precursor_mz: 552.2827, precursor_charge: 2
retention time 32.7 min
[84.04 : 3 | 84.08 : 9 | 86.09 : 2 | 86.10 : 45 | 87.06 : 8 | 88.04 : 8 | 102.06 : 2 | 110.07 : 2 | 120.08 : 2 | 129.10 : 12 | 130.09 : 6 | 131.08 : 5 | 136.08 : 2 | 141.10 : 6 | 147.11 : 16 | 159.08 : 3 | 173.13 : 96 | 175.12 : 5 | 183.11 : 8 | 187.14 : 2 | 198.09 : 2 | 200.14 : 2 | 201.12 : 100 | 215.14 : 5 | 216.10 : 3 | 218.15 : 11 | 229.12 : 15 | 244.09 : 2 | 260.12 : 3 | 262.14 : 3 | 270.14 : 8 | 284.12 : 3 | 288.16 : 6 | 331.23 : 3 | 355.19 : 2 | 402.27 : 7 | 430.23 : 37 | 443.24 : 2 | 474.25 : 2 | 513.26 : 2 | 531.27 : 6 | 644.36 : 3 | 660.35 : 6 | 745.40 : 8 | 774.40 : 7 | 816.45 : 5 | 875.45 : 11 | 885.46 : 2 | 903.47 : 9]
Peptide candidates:
1. DLTNEEALAK | 99%
Modifications: none
Molecular formula: C46H78N12O19
Calculated monoisotopic mass: 1102.5506 Da
Share of listed intensity explained: 55%
Bond coverage: 7 of 9
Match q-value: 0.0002
Species: Phaeocystis antarctica
Measured neutral mass: 1102.551 Da
Order not fixed by the main ion series: D1-L2
Peak assignments:
147.11: y1
218.15: y2
331.23: y3
402.27: y4
660.35: y6
774.40: y7
875.45: y8
229.12: b2
129.10: y1-H2O
130.09: y1-NH3
200.14: y2-H2O
88.04: a1
201.12: a2
187.14: int. LT-CO
198.09: int. TN-H2O
215.14: int. LT
216.10: int. TN
244.09: int. NE
84.04: imm. E-H2O
84.08: imm. K-NH3
86.10: imm. L/I
87.06: imm. N
102.06: imm. E

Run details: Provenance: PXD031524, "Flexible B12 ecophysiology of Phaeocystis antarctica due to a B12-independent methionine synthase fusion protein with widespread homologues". Source organism: Phaeocystis antarctica. The protein sample was treated with trypsin for digestion. Acquisition was done on Q Exactive.